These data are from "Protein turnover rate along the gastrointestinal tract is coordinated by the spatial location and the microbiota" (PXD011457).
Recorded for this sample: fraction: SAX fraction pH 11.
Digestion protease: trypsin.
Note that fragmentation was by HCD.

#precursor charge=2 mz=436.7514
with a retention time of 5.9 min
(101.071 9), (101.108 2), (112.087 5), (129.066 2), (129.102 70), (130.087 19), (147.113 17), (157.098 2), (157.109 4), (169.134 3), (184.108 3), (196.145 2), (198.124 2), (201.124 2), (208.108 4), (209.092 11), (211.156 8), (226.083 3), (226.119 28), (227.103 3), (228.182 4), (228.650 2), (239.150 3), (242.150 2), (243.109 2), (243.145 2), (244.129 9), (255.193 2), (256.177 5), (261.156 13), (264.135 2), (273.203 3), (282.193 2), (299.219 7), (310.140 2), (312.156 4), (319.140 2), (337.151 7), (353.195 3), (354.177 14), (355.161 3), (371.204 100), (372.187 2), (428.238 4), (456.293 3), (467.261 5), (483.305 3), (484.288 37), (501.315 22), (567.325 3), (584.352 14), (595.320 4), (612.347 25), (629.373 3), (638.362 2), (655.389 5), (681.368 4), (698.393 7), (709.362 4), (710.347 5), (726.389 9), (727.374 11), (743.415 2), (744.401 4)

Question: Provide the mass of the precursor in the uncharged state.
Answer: The m/z less the proton mass (1.00728), all multiplied by 2, is 871.488 Da.

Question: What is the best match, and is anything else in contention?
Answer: RVDIQNK [0.99]

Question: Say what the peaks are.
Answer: 147.113 y1; 261.156 y2; 256.177 b2; 371.204 b3; 484.288 b4; 612.347 b5; 726.389 b6; 129.102 y1-H2O; 130.087 y1-NH3; 243.145 y2-H2O; 244.129 y2-NH3; 372.187 y3-NH3; 239.150 b2-NH3; 353.195 b3-H2O; 354.177 b3-NH3; 467.261 b4-NH3; 595.320 b5-NH3; 709.362 b6-NH3; 228.182 a2; 456.293 a4; 584.352 a5; 698.393 a6; 428.238 parent-NH3^2+; 242.150 internal IQ; 243.109 internal QN; 101.071 Imm-Q; 101.108 Imm-K; 112.087 Imm-R-NH3